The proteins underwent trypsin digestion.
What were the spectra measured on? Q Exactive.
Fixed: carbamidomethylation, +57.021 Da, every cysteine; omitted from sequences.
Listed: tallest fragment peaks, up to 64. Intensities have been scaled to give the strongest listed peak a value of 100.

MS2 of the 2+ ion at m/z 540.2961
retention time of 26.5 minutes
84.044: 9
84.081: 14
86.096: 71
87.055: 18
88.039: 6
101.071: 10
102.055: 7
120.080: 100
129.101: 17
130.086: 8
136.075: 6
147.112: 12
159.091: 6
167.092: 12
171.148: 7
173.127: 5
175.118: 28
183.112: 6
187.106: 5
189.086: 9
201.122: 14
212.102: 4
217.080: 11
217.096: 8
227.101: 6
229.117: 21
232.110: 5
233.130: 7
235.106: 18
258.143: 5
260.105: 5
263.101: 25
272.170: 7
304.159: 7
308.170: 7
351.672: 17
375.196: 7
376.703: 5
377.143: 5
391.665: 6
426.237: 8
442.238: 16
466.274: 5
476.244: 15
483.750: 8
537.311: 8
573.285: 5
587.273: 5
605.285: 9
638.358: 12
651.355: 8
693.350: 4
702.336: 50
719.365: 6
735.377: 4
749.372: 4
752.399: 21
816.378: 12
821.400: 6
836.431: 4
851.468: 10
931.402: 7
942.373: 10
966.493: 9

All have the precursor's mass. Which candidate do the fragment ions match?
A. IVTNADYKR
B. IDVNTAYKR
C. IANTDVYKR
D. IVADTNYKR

Option B. The b and y ions that match come to 4 for A, 11 for B, 4 for C and 4 for D.

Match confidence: 0.99
Peak labels: 84.081 [K-NH3 immonium] | 86.096 [L/I immonium] | 87.055 [N immonium] | 88.039 [D immonium] | 136.075 [Y immonium] | 175.118 [y1] | 201.122 [a2] | 229.117 [b2] | 376.703 [y6++] | 426.237 [y7++] | 466.274 [y3] | 483.750 [y8++] | 537.311 [y4] | 638.358 [y5] | 735.377 [y6-NH3] | 752.399 [y6] | 851.468 [y7] | 966.493 [y8]
Probable second peptide in the scan: FDNPETAER (2+, m/z 539.74): 263.101 [b2] | 304.159 [y2] | 375.196 [y3] | 377.143 [b3] | 476.244 [y4] | 605.285 [y5] | 702.336 [y6] | 816.378 [y7] | 931.402 [y8]